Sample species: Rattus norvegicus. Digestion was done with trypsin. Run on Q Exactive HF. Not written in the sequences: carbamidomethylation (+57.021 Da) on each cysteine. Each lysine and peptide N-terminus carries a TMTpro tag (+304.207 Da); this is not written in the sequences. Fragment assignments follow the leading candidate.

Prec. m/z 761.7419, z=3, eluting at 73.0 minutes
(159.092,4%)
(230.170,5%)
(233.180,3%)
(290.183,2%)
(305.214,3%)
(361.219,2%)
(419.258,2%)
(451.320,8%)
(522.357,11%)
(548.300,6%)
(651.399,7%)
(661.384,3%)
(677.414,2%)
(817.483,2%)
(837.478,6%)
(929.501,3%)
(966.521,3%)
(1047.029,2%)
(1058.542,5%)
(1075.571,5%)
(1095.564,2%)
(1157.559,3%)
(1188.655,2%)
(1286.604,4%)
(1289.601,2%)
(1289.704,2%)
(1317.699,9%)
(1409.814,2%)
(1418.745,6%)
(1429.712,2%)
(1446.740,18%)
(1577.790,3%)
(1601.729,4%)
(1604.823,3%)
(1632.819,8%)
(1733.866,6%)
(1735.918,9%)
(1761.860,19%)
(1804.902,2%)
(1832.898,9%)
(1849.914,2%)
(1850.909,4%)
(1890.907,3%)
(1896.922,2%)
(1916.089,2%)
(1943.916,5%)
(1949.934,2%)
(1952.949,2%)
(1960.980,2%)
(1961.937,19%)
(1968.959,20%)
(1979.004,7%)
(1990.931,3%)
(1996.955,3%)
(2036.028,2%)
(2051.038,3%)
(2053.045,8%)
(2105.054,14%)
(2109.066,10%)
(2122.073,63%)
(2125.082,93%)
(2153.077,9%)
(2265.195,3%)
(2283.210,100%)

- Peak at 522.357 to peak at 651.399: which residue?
  The spacing comes out at 129.042. That corresponds to glutamate (E), residue mass 129.043.

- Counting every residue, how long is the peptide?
  Length: 13 residues.

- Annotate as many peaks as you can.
  451.320: y1 +K; 522.357: y2 +A; 651.399: y3 +E; 837.478: y4 +W; 966.521: y5 +E; 1095.564: y6 +E; 1735.918: y11; 419.258: b1 +N; 548.300: b2 +E; 661.384: b3 +I; 817.483: b4 +R; 1075.571: b6 +EE; 1188.655: b7 +I; 1317.699: b8 +E; 1446.740: b9 +E; 1632.819: b10 +W; 1761.860: b11 +E; 1832.898: b12 +A; 1604.823: y10-H2O; 929.501: b5-NH3; 1058.542: b6-NH3; 1429.712: b9-NH3; 1289.704: a8; 1418.745: a9; 1733.866: a11; 1804.902: a12; 2283.210: prec; 159.092: Imm-W; 305.214: intact tag

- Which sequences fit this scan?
  NEIREEIEEWEAK, probability 99%

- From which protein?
  Sorting nexin-2 (Snx2, F7ENB2), residues 448 to 460.

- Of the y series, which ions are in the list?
  y1, y2, y3, y4, y5, y6 and y11.

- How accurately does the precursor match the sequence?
  Using the theoretical m/z of 761.7419, one obtains an error of 0.0 ppm.